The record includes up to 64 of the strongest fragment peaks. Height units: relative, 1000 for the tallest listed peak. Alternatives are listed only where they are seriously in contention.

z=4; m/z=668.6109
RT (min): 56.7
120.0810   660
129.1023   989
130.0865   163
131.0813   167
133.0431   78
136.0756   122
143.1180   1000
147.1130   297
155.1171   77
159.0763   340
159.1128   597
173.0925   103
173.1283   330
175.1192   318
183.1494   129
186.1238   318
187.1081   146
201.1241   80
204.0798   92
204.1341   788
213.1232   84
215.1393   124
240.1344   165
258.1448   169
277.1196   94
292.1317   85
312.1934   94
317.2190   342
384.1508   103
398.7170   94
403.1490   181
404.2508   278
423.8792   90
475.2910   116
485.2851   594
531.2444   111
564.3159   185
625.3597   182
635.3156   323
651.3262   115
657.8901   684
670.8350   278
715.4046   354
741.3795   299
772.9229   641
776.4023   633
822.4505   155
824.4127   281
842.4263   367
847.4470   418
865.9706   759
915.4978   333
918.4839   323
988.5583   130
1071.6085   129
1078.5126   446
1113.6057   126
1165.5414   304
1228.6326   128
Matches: {"TGDEKPITVSVDDGIRPTTTLASLGK": "99%"}
Modified residues: none | Calculated monoisotopic mass: 2670.4076 Da | Explained intensity: 57% | Bonds covered: 16 of 25 | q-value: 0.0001 | Source protein: 3-ketoacyl-CoA thiolase 2, peroxisomal (PED1, Q56WD9) | Residues: 250-275 | Species: Arabidopsis thaliana | Observed mass: 2670.414 Da | Stretches of unproven order: T1-G2, D3-E4, P6-I7, G14-R16, P17-L21
Ion assignments: 147.1130 is y1; 204.1341 is y2; 317.2190 is y3; 159.1128 is y3 2+; 404.2508 is y4; 475.2910 is y5; 988.5583 is y10; 657.8901 is y13 2+; 715.4046 is y14 2+; 772.9229 is y15 2+; 822.4505 is y16 2+; 865.9706 is y17 2+; 915.4978 is y18 2+; 159.0763 is b2; 403.1490 is b4; 531.2444 is b5; 741.3795 is b7; 842.4263 is b8; 129.1023 is y1-H2O; 130.0865 is y1-NH3; 186.1238 is y2-H2O; 187.1081 is y2-NH3; 824.4127 is b8-H2O; 131.0813 is a2; 173.1283 is TV-CO internal; 201.1241 is TV internal; 215.1393 is IT internal; 240.1344 is EK-H2O internal; 258.1448 is EK internal; 312.1934 is PIT internal

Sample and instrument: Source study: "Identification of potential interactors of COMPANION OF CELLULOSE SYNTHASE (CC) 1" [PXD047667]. The sample analysed here came from Arabidopsis thaliana. Recorded for this sample: material: seedlings; time: 10 days growth; medium: liquid half-strength Murashige and Skoog with 1% sucrose; extract: microsomal fraction, anti-GFP immunoprecipitation. The digestion used trypsin. Mass spectrometer: Q Exactive HF. Fragmentation method: HCD.